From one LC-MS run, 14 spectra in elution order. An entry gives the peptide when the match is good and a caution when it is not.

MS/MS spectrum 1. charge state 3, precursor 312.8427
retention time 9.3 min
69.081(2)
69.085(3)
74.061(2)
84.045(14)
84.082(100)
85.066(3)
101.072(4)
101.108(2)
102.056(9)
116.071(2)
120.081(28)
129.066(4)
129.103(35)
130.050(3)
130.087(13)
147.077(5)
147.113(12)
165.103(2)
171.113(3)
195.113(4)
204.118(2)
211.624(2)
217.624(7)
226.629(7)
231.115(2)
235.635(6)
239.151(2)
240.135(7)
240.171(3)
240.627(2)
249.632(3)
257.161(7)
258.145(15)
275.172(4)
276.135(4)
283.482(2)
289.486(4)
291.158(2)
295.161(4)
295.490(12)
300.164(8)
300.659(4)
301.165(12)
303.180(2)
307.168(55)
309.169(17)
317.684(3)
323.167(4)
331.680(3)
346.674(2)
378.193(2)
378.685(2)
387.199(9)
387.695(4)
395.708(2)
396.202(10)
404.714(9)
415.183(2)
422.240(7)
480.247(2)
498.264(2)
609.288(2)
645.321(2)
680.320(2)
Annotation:
y1: 147.113
y1(2+): 74.061
y2: 275.172
y3: 422.240
y3(2+): 211.624
y5: 680.320
y6(2+): 404.714
b2(2+): 129.103
b4(2+): 258.145
b5(2+): 331.680
b6(2+): 395.708
y1-NH3: 130.087
y2-H2O: 257.161
y6-NH3(2+): 396.202
b2-NH3: 240.171
b4-NH3(2+): 249.632
b5-NH3: 645.321
b5-NH3(2+): 323.167
b6-NH3(2+): 387.199
a1: 101.108
precursor-NH3(3+): 307.168
int. FQ: 276.135
E-H2O immonium: 84.045
K-NH3 immonium: 84.082
Q immonium: 101.072
E immonium: 102.056
F immonium: 120.081
Proposed peptides: {"KKEEFQK": 0.60}

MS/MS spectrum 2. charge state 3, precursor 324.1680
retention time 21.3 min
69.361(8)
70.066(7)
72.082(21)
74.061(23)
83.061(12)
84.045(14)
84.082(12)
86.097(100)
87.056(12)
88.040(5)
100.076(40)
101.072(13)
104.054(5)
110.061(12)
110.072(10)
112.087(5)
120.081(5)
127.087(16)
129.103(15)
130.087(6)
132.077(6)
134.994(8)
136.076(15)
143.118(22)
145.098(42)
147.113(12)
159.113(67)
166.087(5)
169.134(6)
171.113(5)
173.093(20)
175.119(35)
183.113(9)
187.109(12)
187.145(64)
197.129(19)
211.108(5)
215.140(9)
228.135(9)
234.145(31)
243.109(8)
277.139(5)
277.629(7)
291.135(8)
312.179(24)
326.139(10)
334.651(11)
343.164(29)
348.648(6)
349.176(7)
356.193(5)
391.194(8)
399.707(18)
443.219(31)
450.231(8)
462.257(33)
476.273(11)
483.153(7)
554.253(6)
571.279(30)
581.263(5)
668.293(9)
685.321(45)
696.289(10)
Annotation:
y1: 175.119
y2: 312.179
y3: 443.219
y4: 571.279
y5: 685.321
y5(2+): 343.164
y6(2+): 399.707
y7(2+): 450.231
b2: 173.093
y4-NH3: 554.253
y4-NH3(2+): 277.629
y5-NH3: 668.293
y5-NH3(2+): 334.651
y6-NH3(2+): 391.194
a2: 145.098
int. TL-CO: 187.145
int. TL-H2O: 197.129
int. TL: 215.140
int. LN: 228.135
int. NQ: 243.109
int. LNQ: 356.193
T immonium: 74.061
Q-NH3 immonium: 84.045
L/I immonium: 86.097
N immonium: 87.056
Q immonium: 101.072
M immonium: 104.054
H immonium: 110.072
R-NH3 immonium: 112.087
Proposed peptides: {"ATLNQMHR": 0.99}
Molecular formula: C39H67N15O12S

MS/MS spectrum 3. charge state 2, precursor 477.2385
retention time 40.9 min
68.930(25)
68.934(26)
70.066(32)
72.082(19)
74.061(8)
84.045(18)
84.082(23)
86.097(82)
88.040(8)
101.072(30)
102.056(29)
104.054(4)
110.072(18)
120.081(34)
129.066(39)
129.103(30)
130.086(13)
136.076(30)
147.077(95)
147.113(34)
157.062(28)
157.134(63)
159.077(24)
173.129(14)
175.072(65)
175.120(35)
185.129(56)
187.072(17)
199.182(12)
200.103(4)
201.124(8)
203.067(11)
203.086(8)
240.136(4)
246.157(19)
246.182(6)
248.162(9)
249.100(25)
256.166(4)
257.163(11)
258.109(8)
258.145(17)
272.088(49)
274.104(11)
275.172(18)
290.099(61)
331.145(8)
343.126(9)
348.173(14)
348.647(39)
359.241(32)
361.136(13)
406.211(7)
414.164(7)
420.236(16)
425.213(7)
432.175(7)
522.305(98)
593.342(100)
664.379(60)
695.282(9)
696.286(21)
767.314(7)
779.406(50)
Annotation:
y1: 175.120
y2: 246.157
y3: 359.241
y4: 522.305
y5: 593.342
y6: 664.379
y7: 779.406
b2: 175.072
b3: 290.099
b4: 361.136
b5: 432.175
y8-NH3(2+): 425.213
b2-H2O: 157.062
b3-H2O: 272.088
b4-H2O: 343.126
b5-H2O: 414.164
a2: 147.077
int. LA-CO: 157.134
int. DA-CO: 159.077
int. LA: 185.129
int. DA: 187.072
int. SD: 203.067
int. DAA: 258.109
int. SDA: 274.104
L/I immonium: 86.097
D immonium: 88.040
Y immonium: 136.076
Proposed peptides: {"SSDAAYLAR": 0.99}
Molecular formula: C40H64N12O15

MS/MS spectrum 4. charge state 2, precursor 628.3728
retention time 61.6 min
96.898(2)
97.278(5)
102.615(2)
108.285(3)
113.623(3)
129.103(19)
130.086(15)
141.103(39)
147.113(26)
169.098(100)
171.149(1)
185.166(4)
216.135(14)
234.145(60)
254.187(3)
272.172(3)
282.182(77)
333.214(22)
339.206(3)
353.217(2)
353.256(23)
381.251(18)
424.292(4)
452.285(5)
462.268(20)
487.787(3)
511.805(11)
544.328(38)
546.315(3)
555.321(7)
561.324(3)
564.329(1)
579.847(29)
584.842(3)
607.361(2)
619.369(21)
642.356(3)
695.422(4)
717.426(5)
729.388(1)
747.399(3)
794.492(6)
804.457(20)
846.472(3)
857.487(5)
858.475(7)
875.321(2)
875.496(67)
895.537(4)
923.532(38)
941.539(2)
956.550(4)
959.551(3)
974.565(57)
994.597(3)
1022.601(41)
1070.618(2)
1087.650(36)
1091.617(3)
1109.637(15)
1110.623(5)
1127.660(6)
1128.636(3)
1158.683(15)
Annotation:
y1: 147.113
y2: 234.145
y3: 333.214
y5: 561.324
y6: 717.426
y7: 804.457
y8: 875.496
y9: 974.565
y9(2+): 487.787
y10: 1087.650
y10(2+): 544.328
y11: 1158.683
y11(2+): 579.847
b2: 169.098
b3: 282.182
b4: 381.251
b5: 452.285
b7: 695.422
b8: 794.492
b9: 923.532
b9(2+): 462.268
b10: 1022.601
b10(2+): 511.805
b11: 1109.637
b11(2+): 555.321
y1-H2O: 129.103
y1-NH3: 130.086
y2-H2O: 216.135
y8-H2O: 857.487
y8-NH3: 858.475
y9-H2O: 956.550
y10-NH3: 1070.618
b7-H2O(2+): 339.206
b11-H2O: 1091.617
b11-H2O(2+): 546.315
a2: 141.103
a3: 254.187
a4: 353.256
a5: 424.292
a9: 895.537
precursor-H2O(2+): 619.369
Proposed peptides: {"PALVASRVEVSK": 0.99}
Molecular formula: C55H98N16O17

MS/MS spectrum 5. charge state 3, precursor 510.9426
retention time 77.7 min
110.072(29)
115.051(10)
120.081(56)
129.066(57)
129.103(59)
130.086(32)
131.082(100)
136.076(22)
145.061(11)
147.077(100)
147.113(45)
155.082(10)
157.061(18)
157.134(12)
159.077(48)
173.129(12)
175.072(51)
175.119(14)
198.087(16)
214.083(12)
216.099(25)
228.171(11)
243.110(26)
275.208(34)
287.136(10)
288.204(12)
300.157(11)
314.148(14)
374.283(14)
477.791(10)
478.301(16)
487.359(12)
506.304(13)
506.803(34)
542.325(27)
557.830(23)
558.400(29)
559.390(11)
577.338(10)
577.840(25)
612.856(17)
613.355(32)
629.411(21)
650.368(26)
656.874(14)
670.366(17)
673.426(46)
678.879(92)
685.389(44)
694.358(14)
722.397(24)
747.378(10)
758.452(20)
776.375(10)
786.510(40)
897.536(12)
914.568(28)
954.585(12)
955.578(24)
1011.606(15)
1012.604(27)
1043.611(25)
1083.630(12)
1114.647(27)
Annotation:
y1: 147.113
y2: 275.208
y4: 487.359
y5: 558.400
y6: 673.426
y7: 786.510
y8: 914.568
y9: 1043.611
y10: 1114.647
y10(2+): 557.830
y12(2+): 650.368
y13(2+): 678.879
y14(2+): 722.397
b2: 175.072
y1-H2O: 129.103
y1-NH3: 130.086
y8-NH3: 897.536
y11-H2O(2+): 612.856
y13-NH3(2+): 670.366
b2-H2O: 157.061
b3-H2O: 214.083
a2: 147.077
int. GG: 115.051
int. SG: 145.061
int. VK: 228.171
int. GGQ: 243.110
int. LDA: 300.157
int. GGQA: 314.148
Proposed peptides: {"SSGGQAEQLDALVKK": 0.99}
Molecular formula: C64H111N19O24

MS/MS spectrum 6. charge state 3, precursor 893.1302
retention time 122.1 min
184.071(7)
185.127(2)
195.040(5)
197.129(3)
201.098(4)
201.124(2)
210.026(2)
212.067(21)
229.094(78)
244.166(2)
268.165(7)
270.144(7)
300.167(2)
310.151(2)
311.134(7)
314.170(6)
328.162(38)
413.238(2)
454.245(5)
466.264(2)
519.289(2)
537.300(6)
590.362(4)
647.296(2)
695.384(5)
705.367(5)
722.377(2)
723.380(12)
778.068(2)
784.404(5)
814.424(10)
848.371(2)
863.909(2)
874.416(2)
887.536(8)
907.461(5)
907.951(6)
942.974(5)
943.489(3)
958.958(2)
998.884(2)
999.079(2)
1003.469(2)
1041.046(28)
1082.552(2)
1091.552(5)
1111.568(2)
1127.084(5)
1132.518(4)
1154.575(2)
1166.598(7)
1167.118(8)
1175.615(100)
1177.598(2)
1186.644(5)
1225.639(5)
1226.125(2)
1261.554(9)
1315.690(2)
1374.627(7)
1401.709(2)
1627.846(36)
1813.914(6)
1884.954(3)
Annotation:
y5: 590.362
y8: 887.536
y11: 1186.644
y12: 1315.690
y13(2+): 722.377
y15: 1627.846
y15(2+): 814.424
y16: 1813.914
y16(2+): 907.461
y17: 1884.954
y17(2+): 942.974
y19(2+): 1041.046
y20(2+): 1091.552
y21(2+): 1127.084
y22(2+): 1175.615
b2: 229.094
b3: 328.162
y20-H2O(2+): 1082.552
y22-H2O(2+): 1166.598
y22-NH3(2+): 1167.118
b2-NH3: 212.067
b3-H2O: 310.151
b3-NH3: 311.134
a2: 201.098
a3: 300.167
int. VP: 197.129
int. SL: 201.124
int. VPA: 268.165
int. PAT: 270.144
int. PVAW: 454.245
int. PATPV: 466.264
int. PATPVA: 537.300
Proposed peptides: {"NNVPATPVAWPSQEGQNPSLSSIRK": 0.99}
Molecular formula: C116H185N35O38

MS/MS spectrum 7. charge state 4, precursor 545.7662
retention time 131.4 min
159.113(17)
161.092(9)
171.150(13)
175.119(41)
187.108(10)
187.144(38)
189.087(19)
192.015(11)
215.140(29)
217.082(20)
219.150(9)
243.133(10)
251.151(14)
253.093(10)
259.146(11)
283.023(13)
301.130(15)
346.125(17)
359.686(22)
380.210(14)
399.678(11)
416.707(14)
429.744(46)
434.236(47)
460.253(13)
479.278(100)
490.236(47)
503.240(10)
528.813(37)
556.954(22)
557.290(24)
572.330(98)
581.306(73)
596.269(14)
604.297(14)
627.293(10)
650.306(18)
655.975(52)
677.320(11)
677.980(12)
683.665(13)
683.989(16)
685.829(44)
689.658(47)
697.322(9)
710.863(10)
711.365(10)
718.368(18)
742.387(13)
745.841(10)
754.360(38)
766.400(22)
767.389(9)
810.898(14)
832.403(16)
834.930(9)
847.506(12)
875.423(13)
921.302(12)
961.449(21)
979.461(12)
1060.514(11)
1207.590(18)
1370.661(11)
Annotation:
y1: 175.119
y4: 434.236
y5: 581.306
y6: 718.368
y6(2+): 359.686
y7: 832.403
y7(2+): 416.707
y8: 961.449
y9: 1060.514
y10: 1207.590
y10(2+): 604.297
y11: 1370.661
y11(2+): 685.829
y12(2+): 754.360
y12(3+): 503.240
y13(2+): 810.898
y14(2+): 875.423
y16(3+): 655.975
y17(3+): 689.658
b2: 215.140
y11-NH3(2+): 677.320
y12-NH3(2+): 745.841
a2: 187.144
int. TS-CO: 161.092
int. TS: 189.087
int. SE: 217.082
int. EL: 243.133
int. LH: 251.151
int. HY: 301.130
int. SEE: 346.125
Proposed peptides: {"ITSEELHYFVQ(+0.98)NHFTSAR": 0.99}
Molecular formula: C98H142N26O31

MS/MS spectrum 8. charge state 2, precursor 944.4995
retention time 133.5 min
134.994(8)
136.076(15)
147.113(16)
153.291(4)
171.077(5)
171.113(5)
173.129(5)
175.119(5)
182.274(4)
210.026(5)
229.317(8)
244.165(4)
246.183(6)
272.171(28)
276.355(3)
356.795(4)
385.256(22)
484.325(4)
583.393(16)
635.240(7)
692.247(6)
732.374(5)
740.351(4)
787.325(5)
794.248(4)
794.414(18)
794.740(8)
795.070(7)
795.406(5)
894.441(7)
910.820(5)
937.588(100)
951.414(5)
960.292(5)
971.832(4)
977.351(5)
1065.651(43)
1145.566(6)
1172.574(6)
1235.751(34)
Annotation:
y1: 175.119
y2: 272.171
y3: 385.256
y4: 484.325
y5: 583.393
y9: 937.588
y10: 1065.651
y12: 1235.751
b9: 951.414
b2-H2O: 171.077
b6-H2O: 635.240
int. GL: 171.113
Proposed peptides: {"TSSM(+15.99)TEGLQPASVVVLPR": 0.90}
Molecular formula: C80H138N22O28S

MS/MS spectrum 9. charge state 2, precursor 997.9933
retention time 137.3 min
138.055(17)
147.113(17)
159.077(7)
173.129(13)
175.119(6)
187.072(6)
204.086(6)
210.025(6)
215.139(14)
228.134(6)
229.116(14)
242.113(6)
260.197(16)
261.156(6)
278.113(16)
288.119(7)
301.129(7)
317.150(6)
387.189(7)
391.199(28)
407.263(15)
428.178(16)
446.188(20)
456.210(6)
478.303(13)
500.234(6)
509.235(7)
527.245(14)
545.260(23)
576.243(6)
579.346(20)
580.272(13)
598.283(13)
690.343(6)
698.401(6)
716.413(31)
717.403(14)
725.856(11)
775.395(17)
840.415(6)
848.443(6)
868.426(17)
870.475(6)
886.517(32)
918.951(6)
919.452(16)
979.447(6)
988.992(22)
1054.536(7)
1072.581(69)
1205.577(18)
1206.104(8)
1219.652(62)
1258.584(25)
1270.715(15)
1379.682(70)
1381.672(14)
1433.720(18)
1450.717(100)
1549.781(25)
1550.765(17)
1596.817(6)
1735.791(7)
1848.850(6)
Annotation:
y1: 147.113
y2: 260.197
y3: 407.263
y4: 478.303
y5: 579.346
y6: 716.413
y8: 886.517
y10: 1072.581
y11: 1219.652
y12: 1379.682
y12(2+): 690.343
y13: 1450.717
y13(2+): 725.856
y14: 1549.781
y14(2+): 775.395
y16(2+): 868.426
y17(2+): 918.951
b2: 159.077
b4: 317.150
b5: 446.188
b6: 545.260
b17: 1735.791
b18: 1848.850
y6-H2O: 698.401
b3-H2O: 242.113
b5-H2O: 428.178
b6-H2O: 527.245
b7-H2O: 598.283
precursor-H2O(2+): 988.992
int. GE: 187.072
int. TGE: 288.119
int. TGEV: 387.189
Proposed peptides: {"ASTGEVAC(+57.02)FGEGIHTAFLK": 0.90}
Molecular formula: C88H135N23O28S

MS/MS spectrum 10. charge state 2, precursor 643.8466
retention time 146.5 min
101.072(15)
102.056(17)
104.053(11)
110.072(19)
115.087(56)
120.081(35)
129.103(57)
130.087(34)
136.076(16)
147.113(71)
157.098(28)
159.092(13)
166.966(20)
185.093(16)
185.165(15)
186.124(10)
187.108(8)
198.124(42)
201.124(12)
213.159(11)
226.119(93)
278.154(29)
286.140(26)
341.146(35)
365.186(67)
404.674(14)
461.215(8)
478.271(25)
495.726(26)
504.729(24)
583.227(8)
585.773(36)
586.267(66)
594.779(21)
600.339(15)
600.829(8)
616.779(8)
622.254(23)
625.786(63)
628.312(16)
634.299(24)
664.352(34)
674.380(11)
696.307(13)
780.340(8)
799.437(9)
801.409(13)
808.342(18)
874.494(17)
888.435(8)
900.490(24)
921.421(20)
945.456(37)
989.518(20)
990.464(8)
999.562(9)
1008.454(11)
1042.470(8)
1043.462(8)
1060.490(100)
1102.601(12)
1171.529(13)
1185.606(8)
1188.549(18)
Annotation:
y1: 147.113
y8: 874.494
y9: 989.518
y10: 1102.601
b2: 185.093
y1-H2O: 129.103
y1-NH3: 130.087
a2: 157.098
E immonium: 102.056
Proposed peptides: {"SPLDDAVLSELK": 0.85}
Molecular formula: C56H95N13O21

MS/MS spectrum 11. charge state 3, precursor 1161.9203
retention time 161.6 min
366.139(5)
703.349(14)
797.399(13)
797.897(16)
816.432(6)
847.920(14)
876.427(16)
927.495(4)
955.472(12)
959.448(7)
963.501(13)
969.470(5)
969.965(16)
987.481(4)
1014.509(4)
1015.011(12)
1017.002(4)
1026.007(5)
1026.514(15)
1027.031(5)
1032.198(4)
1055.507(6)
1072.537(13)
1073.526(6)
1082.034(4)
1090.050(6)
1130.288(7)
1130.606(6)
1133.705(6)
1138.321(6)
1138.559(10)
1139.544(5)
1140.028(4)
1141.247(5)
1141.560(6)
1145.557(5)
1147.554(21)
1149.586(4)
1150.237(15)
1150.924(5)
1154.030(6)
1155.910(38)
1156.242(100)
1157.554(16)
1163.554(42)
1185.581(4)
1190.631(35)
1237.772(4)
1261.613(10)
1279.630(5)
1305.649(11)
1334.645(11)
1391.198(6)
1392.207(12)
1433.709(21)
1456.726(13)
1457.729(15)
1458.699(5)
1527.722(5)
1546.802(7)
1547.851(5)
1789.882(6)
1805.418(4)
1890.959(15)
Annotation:
y6: 703.349
y7: 816.432
y8: 963.501
y11: 1190.631
y12: 1305.649
y13: 1433.709
y14: 1546.802
y16: 1789.882
y17: 1890.959
y18(2+): 1014.509
b8: 927.495
b10: 1185.581
b13: 1456.726
b14(2+): 797.399
b15(2+): 847.920
b16(2+): 876.427
b17(2+): 969.470
b18(2+): 1026.007
b19(2+): 1090.050
b20(2+): 1147.554
b24(2+): 1334.645
b25(2+): 1391.198
y21-NH3(2+): 1141.560
b18-H2O(2+): 1017.002
b20-H2O(2+): 1138.559
precursor-H2O(3+): 1155.910
precursor-NH3(3+): 1156.242
b14(2+) 13C: 797.897
b13 13C: 1457.729
Proposed peptides: {"QVVSRDLEEETGLHTGWIQN(+0.98)GGLFIASNQQR": 0.90}
Molecular formula: C150H235N45O51

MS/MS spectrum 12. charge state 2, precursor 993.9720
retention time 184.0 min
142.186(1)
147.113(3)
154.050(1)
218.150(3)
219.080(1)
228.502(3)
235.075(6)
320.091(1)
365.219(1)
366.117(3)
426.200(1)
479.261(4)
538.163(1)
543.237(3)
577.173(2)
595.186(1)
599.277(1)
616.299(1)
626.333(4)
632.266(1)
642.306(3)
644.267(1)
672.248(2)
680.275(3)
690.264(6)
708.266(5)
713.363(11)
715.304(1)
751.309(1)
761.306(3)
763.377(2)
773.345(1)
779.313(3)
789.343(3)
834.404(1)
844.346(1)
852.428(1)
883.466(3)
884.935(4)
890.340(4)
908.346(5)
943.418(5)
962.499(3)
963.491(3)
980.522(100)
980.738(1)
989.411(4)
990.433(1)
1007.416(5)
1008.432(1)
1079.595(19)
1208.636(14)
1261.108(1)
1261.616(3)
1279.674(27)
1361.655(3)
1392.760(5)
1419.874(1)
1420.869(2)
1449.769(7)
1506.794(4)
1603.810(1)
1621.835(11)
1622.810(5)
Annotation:
y1: 147.113
y2: 218.150
y3: 365.219
y4: 479.261
y5: 626.333
y6: 713.363
y8: 883.466
y9: 980.522
y10: 1079.595
y11: 1208.636
y12: 1279.674
y13: 1392.760
y14: 1449.769
y15: 1506.794
y16: 1621.835
y17(2+): 884.935
b2: 219.080
b3: 366.117
b5: 538.163
b6: 595.186
b7: 708.266
b8: 779.313
b9: 908.346
b10: 1007.416
y9-H2O: 962.499
y9-NH3: 963.491
y16-H2O: 1603.810
b6-H2O: 577.173
b7-H2O: 690.264
b8-CH4SO: 715.304
b8-H2O: 761.306
b9-H2O: 890.340
b10-CH4SO: 943.418
b10-H2O: 989.411
a7: 680.275
a8: 751.309
int. M(+15.99)N(+0.98)G: 320.091
Proposed peptides: {"SMM(+15.99)N(+0.98)GGLAEVPGLSFNFAK": 0.85, "SM(+15.99)MN(+0.98)GGLAEVPGLSFNFAK": 0.15}
Molecular formula: C87H135N21O28S2

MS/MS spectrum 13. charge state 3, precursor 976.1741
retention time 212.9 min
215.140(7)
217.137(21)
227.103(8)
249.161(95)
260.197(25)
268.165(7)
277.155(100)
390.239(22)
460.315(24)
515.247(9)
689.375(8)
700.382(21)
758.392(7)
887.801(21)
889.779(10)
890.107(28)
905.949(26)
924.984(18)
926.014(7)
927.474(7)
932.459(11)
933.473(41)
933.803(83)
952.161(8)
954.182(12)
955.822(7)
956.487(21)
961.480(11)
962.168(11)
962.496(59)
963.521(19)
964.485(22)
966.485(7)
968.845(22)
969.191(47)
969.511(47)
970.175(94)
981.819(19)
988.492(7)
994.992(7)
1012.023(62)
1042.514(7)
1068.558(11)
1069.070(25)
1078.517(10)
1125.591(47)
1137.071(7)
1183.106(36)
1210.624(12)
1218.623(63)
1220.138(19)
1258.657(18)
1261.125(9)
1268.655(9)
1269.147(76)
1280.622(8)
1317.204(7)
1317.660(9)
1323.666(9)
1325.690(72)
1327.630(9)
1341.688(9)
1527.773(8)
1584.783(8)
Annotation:
y2: 260.197
y4: 460.315
y16(2+): 905.949
y17(2+): 962.496
y18(2+): 1012.023
y19(2+): 1068.558
y20(2+): 1125.591
y21(2+): 1183.106
y22(2+): 1218.623
y23(2+): 1269.147
y24(2+): 1325.690
b2: 277.155
b3: 390.239
a2: 249.161
precursor-H2O(3+): 970.175
int. LT: 215.140
Proposed peptides: {"IYLTADNLVLNLQ(+0.98)DESFTRGSDSLIK": 0.40, "IYLTADNLVLN(+0.98)LQDESFTRGSDSLIK": 0.40}

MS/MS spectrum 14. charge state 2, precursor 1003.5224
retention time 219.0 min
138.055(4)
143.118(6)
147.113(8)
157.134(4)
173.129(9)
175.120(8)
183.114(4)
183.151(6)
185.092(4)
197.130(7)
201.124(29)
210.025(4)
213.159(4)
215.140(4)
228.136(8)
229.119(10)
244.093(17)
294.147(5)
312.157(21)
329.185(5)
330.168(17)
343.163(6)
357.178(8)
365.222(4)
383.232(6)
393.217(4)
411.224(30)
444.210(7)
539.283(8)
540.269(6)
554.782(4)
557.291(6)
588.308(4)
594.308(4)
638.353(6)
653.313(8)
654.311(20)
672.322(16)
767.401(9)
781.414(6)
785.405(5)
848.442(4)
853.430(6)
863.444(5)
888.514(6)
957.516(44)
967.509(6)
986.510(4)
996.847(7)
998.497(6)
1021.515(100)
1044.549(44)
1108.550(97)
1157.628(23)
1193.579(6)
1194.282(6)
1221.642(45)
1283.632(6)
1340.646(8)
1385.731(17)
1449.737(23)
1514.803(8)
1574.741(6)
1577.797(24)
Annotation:
y1: 175.120
y4: 653.313
y6: 853.430
y8: 1021.515
y9: 1108.550
y9(2+): 554.782
y10: 1221.642
y12: 1449.737
y13: 1577.797
b2: 229.119
b3: 330.168
b5: 557.291
b6: 672.322
b7: 785.405
y8-CH4SO: 957.516
y9-CH4SO: 1044.549
y10-CH4SO: 1157.628
b3-H2O: 312.157
b4-H2O: 411.224
b5-H2O: 539.283
b5-NH3: 540.269
b6-H2O: 654.311
b7-H2O: 767.401
b9-H2O: 967.509
a2: 201.124
int. SP: 185.092
int. VQ: 228.136
int. QD: 244.093
int. TVQ: 329.185
int. VQD: 343.163
int. QDL: 357.178
int. TVQD: 444.210
Proposed peptides: {"EVTVQDLLSPASIW(+31.99)LM(+15.99)R": 0.85}
Molecular formula: C88H144N22O29S

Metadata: In terms of species, the sample is from Mus musculus. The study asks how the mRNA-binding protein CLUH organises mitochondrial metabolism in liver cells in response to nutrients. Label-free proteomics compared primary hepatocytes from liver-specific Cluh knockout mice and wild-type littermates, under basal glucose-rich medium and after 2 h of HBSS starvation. Experimental condition: material: primary hepatocytes; genotype: liver-specific Cluh knockout. Cleaved with trypsin. Acquisition: HCD on Q Exactive.